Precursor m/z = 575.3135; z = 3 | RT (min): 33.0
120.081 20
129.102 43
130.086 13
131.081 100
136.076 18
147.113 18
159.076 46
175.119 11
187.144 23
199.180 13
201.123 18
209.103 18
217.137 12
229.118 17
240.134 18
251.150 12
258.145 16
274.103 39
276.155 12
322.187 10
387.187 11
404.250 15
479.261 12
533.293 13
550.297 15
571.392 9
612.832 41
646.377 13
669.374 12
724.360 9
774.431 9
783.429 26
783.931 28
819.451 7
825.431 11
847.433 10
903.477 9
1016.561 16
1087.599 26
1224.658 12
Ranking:
1) SADLIHALEQLEKEK: 0.99
PTMs: none | Calculated monoisotopic mass: 1722.9152 Da | Precursor error: +2.0 ppm | Cleavages seen: 13 of 14 | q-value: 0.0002 | Source protein: Transcription termination/antitermination protein NusA (nusA, A3DE47) | Species: Acetivibrio thermocellus
Peak labels: 131.081 is a2; 159.076 is b2; 129.102 is y1-H2O; 612.832 is y10 2+; 274.103 is b3; 783.931 is y13 2+ isotope; 783.429 is y13 2+; 1087.599 is y9; 209.103 is HA internal; 201.123 is DL-CO internal; 147.113 is y1; 229.118 is DL internal; 1016.561 is y8; 258.145 is y2-H2O; 404.250 is y3; 130.086 is y1-NH3; 533.293 is y4; 646.377 is y5; 251.150 is IH internal; 669.374 is y11 2+; 276.155 is y2; 479.261 is DLIH internal; 1224.658 is y10; 387.187 is b4; 322.187 is IHA internal; 903.477 is y7; 774.431 is y6

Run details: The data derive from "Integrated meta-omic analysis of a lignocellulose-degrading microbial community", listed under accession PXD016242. Experimental condition: organism: SEM1b microbial consortium (Ruminiclostridium thermocellum, Coprothermobacter proteolyticus, Methanothermobacter thermautotrophicus and others); material: cells from culture; medium: spruce cellulose medium; time: 13 h. The protease here was trypsin. MS instrument: Q Exactive | fragmentation: HCD.